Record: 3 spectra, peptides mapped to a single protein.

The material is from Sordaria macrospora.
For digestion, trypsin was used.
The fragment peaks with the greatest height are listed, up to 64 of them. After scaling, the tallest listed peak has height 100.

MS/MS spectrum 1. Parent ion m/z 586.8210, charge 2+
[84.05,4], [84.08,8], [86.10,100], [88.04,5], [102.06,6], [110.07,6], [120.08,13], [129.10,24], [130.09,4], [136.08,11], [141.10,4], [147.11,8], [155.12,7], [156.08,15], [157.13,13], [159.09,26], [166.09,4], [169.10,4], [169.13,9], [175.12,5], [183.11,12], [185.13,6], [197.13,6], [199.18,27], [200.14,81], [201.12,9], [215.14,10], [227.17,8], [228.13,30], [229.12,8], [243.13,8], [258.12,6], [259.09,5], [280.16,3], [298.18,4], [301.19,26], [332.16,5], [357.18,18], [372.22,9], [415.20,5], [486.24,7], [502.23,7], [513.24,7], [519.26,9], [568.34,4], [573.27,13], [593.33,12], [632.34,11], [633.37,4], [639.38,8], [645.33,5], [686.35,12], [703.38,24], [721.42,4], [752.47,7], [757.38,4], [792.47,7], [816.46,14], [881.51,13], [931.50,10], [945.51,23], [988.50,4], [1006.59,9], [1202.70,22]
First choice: NIEIAIM[Oxidation]APGK
ID confidence: almost certain, 99%
Ions assigned:
147.11 y1
301.19 y3
372.22 y4
519.26 y5
632.34 y6
703.38 y7
816.46 y8
945.51 y9
228.13 b2
357.18 b3
129.10 y1-18
130.09 y1-17
568.34 y6-64
639.38 y7-64
686.35 y7-17
752.47 y8-64
881.51 y9-64
200.14 a2
141.10 internal-AP-28
157.13 internal-IA-28
169.10 internal-AP
185.13 internal-IA
215.14 internal-IE-28
243.13 internal-IE
332.16 internal-AIM[Oxidation]
84.05 immonium E-18
84.08 immonium K-17
86.10 immonium L/I
102.06 immonium E

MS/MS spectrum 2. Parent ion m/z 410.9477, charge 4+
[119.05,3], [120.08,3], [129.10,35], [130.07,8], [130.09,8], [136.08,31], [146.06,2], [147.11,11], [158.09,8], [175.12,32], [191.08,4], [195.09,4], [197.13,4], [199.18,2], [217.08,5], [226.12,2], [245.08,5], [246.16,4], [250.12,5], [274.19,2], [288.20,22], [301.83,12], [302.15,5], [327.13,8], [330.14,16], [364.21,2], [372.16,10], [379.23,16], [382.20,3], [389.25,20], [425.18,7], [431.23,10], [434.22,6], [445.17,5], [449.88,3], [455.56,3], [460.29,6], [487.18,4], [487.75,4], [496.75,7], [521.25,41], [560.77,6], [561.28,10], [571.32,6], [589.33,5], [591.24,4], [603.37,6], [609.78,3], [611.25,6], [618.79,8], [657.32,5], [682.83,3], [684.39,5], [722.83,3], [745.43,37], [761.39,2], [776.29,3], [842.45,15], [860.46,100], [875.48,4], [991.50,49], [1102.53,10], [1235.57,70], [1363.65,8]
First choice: NYKDEMDREATIR
ID confidence: almost certain, 99%
Ions assigned:
175.12 y1
288.20 y2
389.25 y3
460.29 y4
589.33 y5
745.43 y6
860.46 y7
991.50 y8
560.77 y9^2+
1235.57 y10
591.24 b9^2+
158.09 y1-17
571.32 y5-18
364.21 y6-18^2+
842.45 y7-18
1102.53 y9-18
250.12 a2
217.08 internal-DE-28
245.08 internal-DE
136.08 immonium Y
Probable second peptide in the scan: GHTEWVSC[Carbamidomethyl]VR, 3+, precursor 410.86. Ions: b2 195.09, y2 274.19, b4 425.18, y3 434.22, y4 521.25, b5 611.25

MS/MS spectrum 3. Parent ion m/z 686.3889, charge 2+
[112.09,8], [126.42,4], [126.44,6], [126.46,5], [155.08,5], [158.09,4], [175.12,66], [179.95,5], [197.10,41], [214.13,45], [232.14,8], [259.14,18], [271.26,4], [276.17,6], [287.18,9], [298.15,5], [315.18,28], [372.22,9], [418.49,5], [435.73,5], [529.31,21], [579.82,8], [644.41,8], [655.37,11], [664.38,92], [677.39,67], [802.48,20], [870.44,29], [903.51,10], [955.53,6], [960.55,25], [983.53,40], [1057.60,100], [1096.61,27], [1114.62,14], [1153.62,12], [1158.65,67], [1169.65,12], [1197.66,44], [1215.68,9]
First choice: GRTPGTGTAAILTR
ID confidence: almost certain, 99%
Ions assigned:
175.12 y1
276.17 y2
644.41 y6
802.48 y8
903.51 y9
960.55 y10
1057.60 y11
529.31 y11^2+
1158.65 y12
579.82 y12^2+
214.13 b2
315.18 b3
870.44 b10
435.73 b10^2+
983.53 b11
1096.61 b12
1197.66 b13
158.09 y1-17
259.14 y2-17
372.22 y3-17
197.10 b2-17
298.15 b3-17
287.18 a3
677.39 p-18^2+
155.08 internal-PG
112.09 immonium R-17

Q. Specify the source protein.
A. Proteasome component PRE6 (SMACR_02203, A0A8S8ZSW6).

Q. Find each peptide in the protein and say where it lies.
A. NYKDEMDREATIR (127-139), NIEIAIMAPGK (155-165), GRTPGTGTAAILTR (196-209).

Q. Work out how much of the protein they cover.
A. Covered residues: 38/217 (18%).